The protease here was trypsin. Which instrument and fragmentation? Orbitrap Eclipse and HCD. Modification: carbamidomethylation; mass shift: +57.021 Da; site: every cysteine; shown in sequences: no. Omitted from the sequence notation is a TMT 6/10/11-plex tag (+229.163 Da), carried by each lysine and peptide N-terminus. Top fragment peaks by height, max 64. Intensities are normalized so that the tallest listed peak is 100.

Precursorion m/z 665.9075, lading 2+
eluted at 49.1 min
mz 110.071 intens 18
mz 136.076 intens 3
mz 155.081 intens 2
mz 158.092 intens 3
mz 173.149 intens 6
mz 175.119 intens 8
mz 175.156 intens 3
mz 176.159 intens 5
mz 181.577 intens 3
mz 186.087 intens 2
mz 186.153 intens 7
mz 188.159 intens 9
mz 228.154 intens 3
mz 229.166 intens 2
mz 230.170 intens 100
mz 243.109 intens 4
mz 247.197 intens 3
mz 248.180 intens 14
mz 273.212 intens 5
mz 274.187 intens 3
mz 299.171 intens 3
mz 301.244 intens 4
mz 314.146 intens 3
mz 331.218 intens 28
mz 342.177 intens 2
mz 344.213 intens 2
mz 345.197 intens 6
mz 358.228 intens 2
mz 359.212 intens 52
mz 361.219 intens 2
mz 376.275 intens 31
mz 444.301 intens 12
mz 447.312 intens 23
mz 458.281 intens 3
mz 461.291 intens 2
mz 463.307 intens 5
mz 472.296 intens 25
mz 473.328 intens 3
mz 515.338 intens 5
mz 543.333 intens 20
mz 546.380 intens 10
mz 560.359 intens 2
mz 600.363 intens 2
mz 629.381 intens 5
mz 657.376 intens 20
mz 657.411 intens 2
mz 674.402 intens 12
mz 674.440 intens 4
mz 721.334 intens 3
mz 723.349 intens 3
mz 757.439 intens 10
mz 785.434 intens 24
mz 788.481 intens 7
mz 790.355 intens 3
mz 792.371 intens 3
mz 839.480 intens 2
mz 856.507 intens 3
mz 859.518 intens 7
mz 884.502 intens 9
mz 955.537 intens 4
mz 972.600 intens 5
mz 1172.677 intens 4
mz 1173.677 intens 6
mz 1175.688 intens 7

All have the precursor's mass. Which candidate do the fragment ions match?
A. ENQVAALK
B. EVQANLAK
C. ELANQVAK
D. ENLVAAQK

Answer: C

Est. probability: 0.99
Peak labels: y1 +K (376.28); y2 +A (447.31); y3 +V (546.38); y4 +Q (674.44); y5 +N (788.48); y6 +A (859.52); y7 +L (972.60); b1 +E (359.21); b2 +L (472.30); b3 +A (543.33); b4 +N (657.38); b5 +Q (785.43); b6 +V (884.50); b7 +A (955.54); y4-NH3 (657.41); a1 (331.22); a2 (444.30); a3 (515.34); a4 (629.38); a5 (757.44); a6 (856.51); internal-AN-CO (158.09); internal-AN (186.09); internal-NQ (243.11); internal-LAN (299.17); internal-ANQ (314.15); internal-NQV (342.18); cleaved tag (230.17)